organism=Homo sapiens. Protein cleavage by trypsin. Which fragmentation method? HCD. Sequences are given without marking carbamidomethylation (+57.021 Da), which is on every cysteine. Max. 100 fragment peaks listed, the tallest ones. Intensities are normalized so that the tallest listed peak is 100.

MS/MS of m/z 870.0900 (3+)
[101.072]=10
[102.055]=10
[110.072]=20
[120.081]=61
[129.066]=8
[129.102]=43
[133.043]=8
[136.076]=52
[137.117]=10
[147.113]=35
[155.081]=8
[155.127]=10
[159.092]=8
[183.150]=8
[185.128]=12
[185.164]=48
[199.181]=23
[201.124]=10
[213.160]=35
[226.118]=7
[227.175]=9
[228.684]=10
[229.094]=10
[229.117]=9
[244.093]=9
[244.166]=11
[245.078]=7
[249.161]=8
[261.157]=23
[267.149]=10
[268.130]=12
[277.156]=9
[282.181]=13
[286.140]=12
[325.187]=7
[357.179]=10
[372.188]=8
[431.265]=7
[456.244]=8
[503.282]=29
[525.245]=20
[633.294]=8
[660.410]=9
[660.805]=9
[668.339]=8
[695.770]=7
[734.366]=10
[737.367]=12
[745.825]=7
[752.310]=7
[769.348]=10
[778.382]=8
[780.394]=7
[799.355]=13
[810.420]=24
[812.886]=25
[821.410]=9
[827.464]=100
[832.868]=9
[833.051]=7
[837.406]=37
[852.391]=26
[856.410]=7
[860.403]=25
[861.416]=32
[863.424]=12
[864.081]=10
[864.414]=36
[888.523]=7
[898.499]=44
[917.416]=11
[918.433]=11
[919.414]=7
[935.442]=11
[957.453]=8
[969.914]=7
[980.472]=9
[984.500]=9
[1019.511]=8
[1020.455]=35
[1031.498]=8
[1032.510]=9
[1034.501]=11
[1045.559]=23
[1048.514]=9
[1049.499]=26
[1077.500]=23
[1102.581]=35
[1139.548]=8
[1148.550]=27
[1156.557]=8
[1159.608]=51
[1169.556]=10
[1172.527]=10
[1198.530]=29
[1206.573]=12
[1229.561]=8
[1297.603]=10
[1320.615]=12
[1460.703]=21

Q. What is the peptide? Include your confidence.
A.
1. [+42.0106]-EKYGKDATNVGDEGGFAPNILENK, probability 95%

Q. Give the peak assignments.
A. 827.46 y7 | 120.08 imm(F) | 136.08 imm(Y) | 1159.61 y11 | 898.50 y8 | 129.10 y1-H2O | 837.41 y16^2+ | 864.41 prec-NH3^3+ | 147.11 y1 | 1102.58 y10 | 503.28 y4 | 1148.55 b10 | 1049.50 b9 | 810.42 y7-NH3 | 199.18 IL-CO internal | 1045.56 y9 | 261.16 y2 | 1460.70 y14 | 525.25 b9^2+ | 1320.62 b12 | 935.44 b8 | 918.43 b8-NH3 | 102.06 imm(E) | 864.08 prec-H2O^3+ | 357.18 LEN internal | 244.09 EN internal | 1032.51 b9-H2O iso1 | 660.81 b12^2+ | 227.18 IL internal | 1031.50 b9-H2O | 372.19 y3-H2O | 780.39 y15^2+ | 245.08 DE internal | 325.19 PNI internal

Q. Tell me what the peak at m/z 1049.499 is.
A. Identity of m/z 1049.499: b9 - the first 9 residues (EKYGKDATN), charge 1+.